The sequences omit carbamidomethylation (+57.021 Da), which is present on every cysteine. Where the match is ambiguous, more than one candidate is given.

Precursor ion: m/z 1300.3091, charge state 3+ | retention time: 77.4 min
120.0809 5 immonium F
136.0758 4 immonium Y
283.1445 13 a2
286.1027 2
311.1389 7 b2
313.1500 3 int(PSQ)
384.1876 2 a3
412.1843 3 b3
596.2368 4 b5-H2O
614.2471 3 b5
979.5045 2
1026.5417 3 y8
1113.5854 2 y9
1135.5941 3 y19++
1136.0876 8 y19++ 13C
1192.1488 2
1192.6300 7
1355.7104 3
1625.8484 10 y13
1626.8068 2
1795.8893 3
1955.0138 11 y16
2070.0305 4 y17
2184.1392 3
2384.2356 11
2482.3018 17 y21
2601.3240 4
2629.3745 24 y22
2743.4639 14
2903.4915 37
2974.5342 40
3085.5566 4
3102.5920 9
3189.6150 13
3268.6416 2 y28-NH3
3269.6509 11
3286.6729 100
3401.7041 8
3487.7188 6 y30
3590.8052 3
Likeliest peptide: FYTSDPSQACLFVLSLDTLDRDQLSPQYVHNLR (strong)
From protein: Exostosin-1 (EXT1, Q16394) | Protein positions: 143-175 | Measured neutral mass: 3897.905 Da | Order not fixed by the main ion series: F1-Y2, S4-D5, P6-L11, V13-L14, S15-L16, T18-D20, R21-L24, P26-R33

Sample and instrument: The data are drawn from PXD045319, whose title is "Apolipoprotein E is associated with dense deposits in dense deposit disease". Sample species: Homo sapiens. Conditions of this sample: material: laser-microdissected glomeruli (FFPE kidney biopsy). enzyme=trypsin.